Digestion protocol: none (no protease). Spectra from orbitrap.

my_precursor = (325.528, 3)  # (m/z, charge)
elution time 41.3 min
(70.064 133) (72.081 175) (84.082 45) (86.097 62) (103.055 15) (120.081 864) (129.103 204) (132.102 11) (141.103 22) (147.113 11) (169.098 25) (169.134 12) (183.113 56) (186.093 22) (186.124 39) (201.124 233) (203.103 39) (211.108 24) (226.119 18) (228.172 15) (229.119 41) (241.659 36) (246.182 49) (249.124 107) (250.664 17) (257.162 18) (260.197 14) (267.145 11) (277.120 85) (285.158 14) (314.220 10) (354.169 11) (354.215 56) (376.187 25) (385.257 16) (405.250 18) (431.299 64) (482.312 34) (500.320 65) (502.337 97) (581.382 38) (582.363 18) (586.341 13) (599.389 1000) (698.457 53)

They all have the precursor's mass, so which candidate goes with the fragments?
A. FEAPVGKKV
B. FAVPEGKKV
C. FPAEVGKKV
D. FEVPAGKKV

D = FEVPAGKKV. Compare the matched b and y ions: 4 for A, 2 for B, 2 for C and 7 for D.

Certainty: near certain
What each peak is: 246.182 y(2) +KV | 431.299 y(4) +GK | 502.337 y(5) +A | 599.389 y(6) +P | 698.457 y(7) +V | 277.120 b(2) +FE | 376.187 b(3) +V | 228.172 y(2)-H2O | 582.363 y(6)-NH3 | 405.250 y(8)-H2O^2 | 249.124 a(2) | 141.103 PA-CO internal | 169.098 PA internal | 186.124 GK internal | 201.124 EV-CO internal | 211.108 EV-H2O internal | 226.119 PAG internal | 229.119 EV internal | 257.162 AGK internal | 314.220 GKK internal | 354.215 PAGK internal | 385.257 AGKK internal | 482.312 PAGKK internal | 70.064 imm P | 72.081 imm V | 84.082 imm K-NH3 | 120.081 imm F